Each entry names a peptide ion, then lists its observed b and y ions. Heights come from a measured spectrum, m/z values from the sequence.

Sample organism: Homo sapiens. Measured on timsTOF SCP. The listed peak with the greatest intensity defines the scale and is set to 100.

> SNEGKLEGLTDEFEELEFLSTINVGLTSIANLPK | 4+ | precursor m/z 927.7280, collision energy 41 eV
    moz: 328.211; intensity: 37; ann: y6^2
    moz: 331.125; intensity: 37; ann: b3
    moz: 471.293; intensity: 52; ann: y4
    moz: 478.792; intensity: 66; ann: y9^2
    moz: 515.264; intensity: 81; ann: b10^2
    moz: 516.241; intensity: 43; ann: b5
    moz: 542.330; intensity: 65; ann: y5
    moz: 572.778; intensity: 98; ann: b11^2
    moz: 655.414; intensity: 7; ann: y6
    moz: 720.925; intensity: 53; ann: y14^2
    moz: 742.446; intensity: 96; ann: y7
    moz: 758.368; intensity: 60; ann: b7
    moz: 764.441; intensity: 79; ann: y15^2
    moz: 839.876; intensity: 47; ann: b15^2
    moz: 843.493; intensity: 56; ann: y8
    moz: 894.517; intensity: 85; ann: y17^2
    moz: 896.418; intensity: 67; ann: b16^2
    moz: 928.473; intensity: 100; ann: b9
    moz: 956.578; intensity: 19; ann: y9
    moz: 960.939; intensity: 73; ann: b17^2
    moz: 1013.599; intensity: 73; ann: y10
    moz: 1015.580; intensity: 24; ann: y19^2
    moz: 1029.521; intensity: 38; ann: b10
    moz: 1112.667; intensity: 44; ann: y11
    moz: 1144.548; intensity: 25; ann: b11
    moz: 1185.055; intensity: 77; ann: b21^2
    moz: 1226.710; intensity: 56; ann: y12

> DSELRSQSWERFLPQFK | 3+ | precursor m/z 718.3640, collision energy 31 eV
    moz: 294.181; intensity: 100; ann: y2
    moz: 519.293; intensity: 54; ann: y4
    moz: 687.823; intensity: 77; ann: b11^2
    moz: 688.326; intensity: 63; ann: b6
    moz: 761.358; intensity: 63; ann: b12^2
    moz: 779.445; intensity: 48; ann: y6
    moz: 817.900; intensity: 32; ann: b13^2
    moz: 903.417; intensity: 63; ann: b8
    moz: 930.455; intensity: 83; ann: b15^2
    moz: 1003.990; intensity: 67; ann: b16^2

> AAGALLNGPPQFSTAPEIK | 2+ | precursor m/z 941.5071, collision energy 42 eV
    moz: 260.197; intensity: 38; ann: y2
    moz: 271.140; intensity: 24; ann: b4
    moz: 384.224; intensity: 63; ann: b5
    moz: 389.239; intensity: 35; ann: y3
    moz: 486.292; intensity: 100; ann: y4
    moz: 497.308; intensity: 47; ann: b6
    moz: 557.329; intensity: 23; ann: y5
    moz: 611.351; intensity: 37; ann: b7
    moz: 658.377; intensity: 30; ann: y6
    moz: 668.373; intensity: 49; ann: b8
    moz: 745.409; intensity: 22; ann: y7
    moz: 892.477; intensity: 20; ann: y8
    moz: 990.537; intensity: 18; ann: b11
    moz: 1117.589; intensity: 18; ann: y10
    moz: 1214.642; intensity: 3; ann: y11
    moz: 1271.663; intensity: 11; ann: y12
    moz: 1385.706; intensity: 15; ann: y13
    moz: 1498.790; intensity: 14; ann: y14

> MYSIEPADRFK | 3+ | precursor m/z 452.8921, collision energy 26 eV
    moz: 295.111; intensity: 33; ann: b2
    moz: 367.203; intensity: 100; ann: y6^2
    moz: 382.143; intensity: 49; ann: b3
    moz: 431.725; intensity: 47; ann: y7^2
    moz: 450.282; intensity: 58; ann: y3
    moz: 488.267; intensity: 70; ann: y8^2
    moz: 531.783; intensity: 88; ann: y9^2
    moz: 565.309; intensity: 31; ann: y4
    moz: 605.782; intensity: 29; ann: b10^2
    moz: 613.314; intensity: 77; ann: y10^2
    moz: 636.346; intensity: 51; ann: y5
    moz: 733.399; intensity: 56; ann: y6
    moz: 862.442; intensity: 43; ann: y7
    moz: 975.526; intensity: 28; ann: y8

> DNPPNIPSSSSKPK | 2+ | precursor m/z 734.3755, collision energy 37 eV
    moz: 230.077; intensity: 100; ann: b2
    moz: 538.226; intensity: 71; ann: b5
    moz: 546.325; intensity: 75; ann: y5
    moz: 651.310; intensity: 28; ann: b6
    moz: 817.441; intensity: 84; ann: y8
    moz: 1141.621; intensity: 99; ann: y11
    moz: 1238.674; intensity: 84; ann: y12

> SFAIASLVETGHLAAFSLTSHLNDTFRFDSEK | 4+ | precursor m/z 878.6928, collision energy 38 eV
    moz: 235.108; intensity: 97; ann: b2
    moz: 306.145; intensity: 100; ann: b3
    moz: 419.229; intensity: 86; ann: b4
    moz: 478.214; intensity: 72; ann: y4
    moz: 690.382; intensity: 74; ann: b7

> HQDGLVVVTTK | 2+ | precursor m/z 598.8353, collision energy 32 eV
    moz: 248.160; intensity: 3; ann: y2
    moz: 266.125; intensity: 45; ann: b2
    moz: 349.208; intensity: 42; ann: y3
    moz: 381.152; intensity: 48; ann: b3
    moz: 438.173; intensity: 26; ann: b4
    moz: 448.277; intensity: 42; ann: y4
    moz: 547.345; intensity: 38; ann: y5
    moz: 551.257; intensity: 22; ann: b5
    moz: 646.413; intensity: 23; ann: y6
    moz: 650.326; intensity: 100; ann: b6
    moz: 749.394; intensity: 78; ann: b7
    moz: 759.497; intensity: 18; ann: y7
    moz: 816.519; intensity: 23; ann: y8
    moz: 848.462; intensity: 17; ann: b8
    moz: 931.546; intensity: 30; ann: y9
    moz: 949.510; intensity: 10; ann: b9
    moz: 1059.604; intensity: 21; ann: y10

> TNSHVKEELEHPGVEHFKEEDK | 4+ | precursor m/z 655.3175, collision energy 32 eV
    moz: 440.189; intensity: 74; ann: b4
    moz: 539.257; intensity: 15; ann: b5
    moz: 648.320; intensity: 76; ann: y5
    moz: 652.815; intensity: 100; ann: b11^2
    moz: 657.820; intensity: 28; ann: y11^2
    moz: 726.349; intensity: 88; ann: y12^2
    moz: 795.388; intensity: 49; ann: y6
    moz: 796.395; intensity: 31; ann: b7
    moz: 843.908; intensity: 85; ann: b15^2
    moz: 1114.540; intensity: 7; ann: b19^2
    moz: 1314.632; intensity: 66; ann: y11

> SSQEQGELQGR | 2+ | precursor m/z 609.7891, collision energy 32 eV
    moz: 360.199; intensity: 50; ann: y3
    moz: 473.283; intensity: 52; ann: y4
    moz: 602.326; intensity: 23; ann: y5
    moz: 617.253; intensity: 27; ann: b6
    moz: 659.347; intensity: 100; ann: y6
    moz: 787.406; intensity: 39; ann: y7
    moz: 859.379; intensity: 45; ann: b8
    moz: 916.448; intensity: 50; ann: y8

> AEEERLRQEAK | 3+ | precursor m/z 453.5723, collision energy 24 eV
    moz: 218.150; intensity: 17; ann: y2
    moz: 372.722; intensity: 20; ann: y6^2
    moz: 442.733; intensity: 32; ann: b7^2
    moz: 450.772; intensity: 24; ann: y7^2
    moz: 459.172; intensity: 17; ann: b4
    moz: 475.251; intensity: 22; ann: y4
    moz: 506.762; intensity: 24; ann: b8^2
    moz: 515.294; intensity: 29; ann: y8^2
    moz: 571.283; intensity: 87; ann: b9^2
    moz: 579.815; intensity: 83; ann: y9^2
    moz: 606.802; intensity: 53; ann: b10^2
    moz: 615.273; intensity: 11; ann: b5
    moz: 631.352; intensity: 5; ann: y5
    moz: 644.336; intensity: 100; ann: y10^2

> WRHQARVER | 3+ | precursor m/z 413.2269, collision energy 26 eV
    moz: 304.162; intensity: 47; ann: y2
    moz: 304.656; intensity: 73; ann: b4^2
    moz: 315.688; intensity: 5; ann: y5^2
    moz: 340.175; intensity: 63; ann: b5^2
    moz: 343.188; intensity: 49; ann: b2
    moz: 379.717; intensity: 75; ann: y6^2
    moz: 403.230; intensity: 44; ann: y3
    moz: 418.225; intensity: 100; ann: b6^2
    moz: 448.246; intensity: 76; ann: y7^2
    moz: 467.760; intensity: 49; ann: b7^2
    moz: 480.247; intensity: 81; ann: b3
    moz: 526.297; intensity: 66; ann: y8^2
    moz: 532.281; intensity: 61; ann: b8^2
    moz: 559.331; intensity: 81; ann: y4
    moz: 630.368; intensity: 31; ann: y5
    moz: 758.427; intensity: 42; ann: y6

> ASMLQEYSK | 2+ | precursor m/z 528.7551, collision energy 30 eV
    moz: 397.208; intensity: 63; ann: y3
    moz: 403.201; intensity: 74; ann: b4
    moz: 526.251; intensity: 68; ann: y4
    moz: 654.309; intensity: 65; ann: y5
    moz: 660.302; intensity: 98; ann: b6
    moz: 767.393; intensity: 100; ann: y6
    moz: 898.434; intensity: 36; ann: y7

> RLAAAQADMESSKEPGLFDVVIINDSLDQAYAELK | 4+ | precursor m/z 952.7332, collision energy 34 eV
    moz: 260.197; intensity: 62; ann: y2
    moz: 389.239; intensity: 59; ann: y3
    moz: 460.277; intensity: 45; ann: y4
    moz: 464.737; intensity: 68; ann: b9^2
    moz: 623.340; intensity: 33; ann: y5
    moz: 680.338; intensity: 53; ann: b13^2
    moz: 694.377; intensity: 61; ann: y6
    moz: 740.370; intensity: 88; ann: y13^2
    moz: 744.859; intensity: 86; ann: b14^2
    moz: 822.436; intensity: 68; ann: y7
    moz: 937.463; intensity: 39; ann: y8
    moz: 951.973; intensity: 99; ann: b18^2
    moz: 953.494; intensity: 81; ann: y17^2
    moz: 1050.547; intensity: 100; ann: y9
    moz: 1059.020; intensity: 61; ann: b20^2
    moz: 1137.579; intensity: 32; ann: y10
    moz: 1440.729; intensity: 5; ann: y26^2

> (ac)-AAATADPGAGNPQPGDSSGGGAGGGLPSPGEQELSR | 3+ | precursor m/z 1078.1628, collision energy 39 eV
    moz: 256.129; intensity: 5; ann: b3
    moz: 428.214; intensity: 27; ann: b5
    moz: 504.278; intensity: 44; ann: y4
    moz: 543.241; intensity: 47; ann: b6
    moz: 550.273; intensity: 40; ann: y10^2
    moz: 606.815; intensity: 60; ann: y11^2
    moz: 632.336; intensity: 29; ann: y5
    moz: 640.294; intensity: 39; ann: b7
    moz: 692.347; intensity: 69; ann: y14^2
    moz: 768.352; intensity: 42; ann: b9
    moz: 813.398; intensity: 61; ann: y18^2
    moz: 825.374; intensity: 12; ann: b10
    moz: 915.453; intensity: 46; ann: y8
    moz: 939.417; intensity: 50; ann: b11
    moz: 1034.980; intensity: 100; ann: y23^2
    moz: 1099.538; intensity: 59; ann: y10
    moz: 1147.536; intensity: 6; ann: y25^2
    moz: 1268.587; intensity: 47; ann: y28^2
    moz: 1345.624; intensity: 28; ann: y30^2
    moz: 1403.137; intensity: 50; ann: y31^2